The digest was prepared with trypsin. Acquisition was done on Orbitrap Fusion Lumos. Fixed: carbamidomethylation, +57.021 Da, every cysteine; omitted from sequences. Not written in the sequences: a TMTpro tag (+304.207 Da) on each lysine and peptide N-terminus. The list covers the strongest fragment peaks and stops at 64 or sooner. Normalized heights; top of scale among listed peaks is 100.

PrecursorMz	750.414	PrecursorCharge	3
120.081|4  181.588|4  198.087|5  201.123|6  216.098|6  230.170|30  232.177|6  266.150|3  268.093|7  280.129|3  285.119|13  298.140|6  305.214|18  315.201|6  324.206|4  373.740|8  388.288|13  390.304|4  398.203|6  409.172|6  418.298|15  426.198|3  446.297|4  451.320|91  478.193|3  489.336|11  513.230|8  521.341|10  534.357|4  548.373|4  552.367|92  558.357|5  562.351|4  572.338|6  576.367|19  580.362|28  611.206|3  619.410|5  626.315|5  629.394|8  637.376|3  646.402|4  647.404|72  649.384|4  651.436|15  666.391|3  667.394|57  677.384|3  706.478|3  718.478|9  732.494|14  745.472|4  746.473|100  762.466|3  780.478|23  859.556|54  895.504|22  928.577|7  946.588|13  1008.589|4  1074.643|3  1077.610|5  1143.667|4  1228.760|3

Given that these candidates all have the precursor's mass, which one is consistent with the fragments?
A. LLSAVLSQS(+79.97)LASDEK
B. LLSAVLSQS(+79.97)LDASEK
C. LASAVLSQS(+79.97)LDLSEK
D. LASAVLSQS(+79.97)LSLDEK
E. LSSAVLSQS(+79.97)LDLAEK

Option C. Matched b and y ion counts: 3 for A, 4 for B, 14 for C, 12 for D and 4 for E.

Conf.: confident
Explained peaks: 198.087 -> SQ-H2O internal; 201.123 -> LS internal; 216.098 -> SQ internal; 305.214 -> intact tag; 390.304 -> a1; 418.298 -> b1; 451.320 -> y1; 489.336 -> b2; 548.373 -> a3; 558.357 -> b3-H2O; 562.351 -> y2-H2O; 576.367 -> b3; 580.362 -> y2; 619.410 -> a4; 629.394 -> b4-H2O; 647.404 -> b4; 649.384 -> y3-H2O; 667.394 -> y3; 718.478 -> a5; 746.473 -> b5; 762.466 -> y4-H2O; 780.478 -> y4; 859.556 -> b6; 895.504 -> y5; 928.577 -> b7-H2O; 946.588 -> b7; 1008.589 -> y6; 1074.643 -> b8; 1077.610 -> y7-H3PO4; 1143.667 -> b9-H3PO4